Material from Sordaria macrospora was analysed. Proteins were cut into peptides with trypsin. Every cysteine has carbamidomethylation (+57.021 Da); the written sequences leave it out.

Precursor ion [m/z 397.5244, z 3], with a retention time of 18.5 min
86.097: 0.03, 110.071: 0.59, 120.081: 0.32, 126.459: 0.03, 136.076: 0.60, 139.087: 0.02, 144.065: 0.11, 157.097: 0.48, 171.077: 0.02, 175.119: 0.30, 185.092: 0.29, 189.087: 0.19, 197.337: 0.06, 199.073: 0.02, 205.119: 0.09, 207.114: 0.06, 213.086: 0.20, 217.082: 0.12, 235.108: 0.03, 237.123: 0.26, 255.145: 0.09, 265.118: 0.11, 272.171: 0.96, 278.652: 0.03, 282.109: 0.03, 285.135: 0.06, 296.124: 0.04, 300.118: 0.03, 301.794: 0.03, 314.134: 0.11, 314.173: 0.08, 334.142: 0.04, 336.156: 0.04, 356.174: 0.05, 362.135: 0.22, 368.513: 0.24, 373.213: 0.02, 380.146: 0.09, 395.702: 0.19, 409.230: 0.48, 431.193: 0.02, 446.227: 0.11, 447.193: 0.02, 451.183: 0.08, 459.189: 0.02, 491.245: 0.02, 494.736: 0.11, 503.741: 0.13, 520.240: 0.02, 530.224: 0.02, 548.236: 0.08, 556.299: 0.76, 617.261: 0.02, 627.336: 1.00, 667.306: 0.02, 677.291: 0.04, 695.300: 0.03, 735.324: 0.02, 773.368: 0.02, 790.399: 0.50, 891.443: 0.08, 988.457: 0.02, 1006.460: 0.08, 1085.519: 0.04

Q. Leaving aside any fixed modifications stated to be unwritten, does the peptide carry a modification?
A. No modifications to list.

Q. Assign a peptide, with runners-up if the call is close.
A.
* SPDTYAFHPR (confidence 0.99)

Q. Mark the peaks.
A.
  627.336 y5
  272.171 y2
  556.299 y4
  136.076 immonium Y
  110.071 immonium H
  790.399 y6
  409.230 y3
  157.097 a2
  120.081 immonium F
  175.119 y1
  185.092 b2
  237.123 internal TY-CO
  368.513 y9+++
  362.135 internal DTY-H2O
  213.086 internal PD
  395.702 y6++
  189.087 internal DT-CO
  503.741 y8++
  217.082 internal DT
  314.134 internal PDT
  265.118 internal TY
  446.227 y7++
  494.736 y8-H2O++
  380.146 internal DTY
  255.145 y2-NH3
  205.119 y3++
  891.443 y7
  314.173 y5++
  451.183 internal DTYA
  548.236 internal PDTYA
  285.135 internal FH
  207.114 internal YA-CO
  356.174 internal AFH
  1085.519 y9-H2O
  296.124 internal PDT-H2O
  336.156 internal TYA
  235.108 internal YA
  695.300 internal PDTYAF
  300.118 b3
  278.652 y4++
  282.109 b3-H2O
  617.261 b6-H2O
  199.073 internal DT-H2O
  773.368 y6-NH3
  988.457 y8-H2O